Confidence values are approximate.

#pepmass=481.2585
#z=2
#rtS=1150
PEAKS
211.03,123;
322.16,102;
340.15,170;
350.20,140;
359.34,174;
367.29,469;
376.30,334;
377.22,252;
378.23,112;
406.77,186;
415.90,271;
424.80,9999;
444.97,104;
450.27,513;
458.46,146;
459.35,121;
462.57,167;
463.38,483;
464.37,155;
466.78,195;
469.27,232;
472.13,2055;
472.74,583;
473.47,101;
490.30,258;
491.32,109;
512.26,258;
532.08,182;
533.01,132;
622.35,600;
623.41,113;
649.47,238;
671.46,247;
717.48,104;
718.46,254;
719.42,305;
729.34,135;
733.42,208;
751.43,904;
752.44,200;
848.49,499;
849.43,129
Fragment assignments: {"y6-H2O²⁺": 367.29, "y6²⁺": 376.30, "y7²⁺": 424.80, "y3": 450.27, "p-H2O²⁺": 472.13, "b5": 512.26, "y6-H2O": 733.42, "y6": 751.43, "y6 iso1": 752.44, "y7": 848.49, "y7 iso1": 849.43}
Putative IDs:
1. IPEGDKFR | 98%
PTMs: none; Molecular formula: C43H68N12O13; Mass error: -0.5 ppm; Share of listed intensity explained: 71%; Bond coverage: 3 of 7; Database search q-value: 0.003; Neutral mass: 960.502 Da; Order not fixed by the main ion series: E3-D5, K6-R8

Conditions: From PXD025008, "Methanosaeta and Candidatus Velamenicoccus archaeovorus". Metaproteomics of a methanogenic limonene-degrading enrichment culture containing Methanosaeta and the Omnitrophica (OP3) epibiont Candidatus Velamenicoccus archaeovorus, to study its predatory metabolism. Two replicate cultures were split by differential centrifugation into three cell fractions (10kS cells, 100S aggregates, 100S cells), each separated by SDS-PAGE into 10 gel slices. The sample: run type: fraction series; organism: Methanosaeta and Candidatus Velamenicoccus archaeovorus (enrichment culture); material: cells; medium: methanogenic medium with limonene as carbon source; fraction: gel slice 10. The digestion used trypsin. Acquired on LTQ Orbitrap Velos with CID. Fragment tolerance: 0.5 m/z.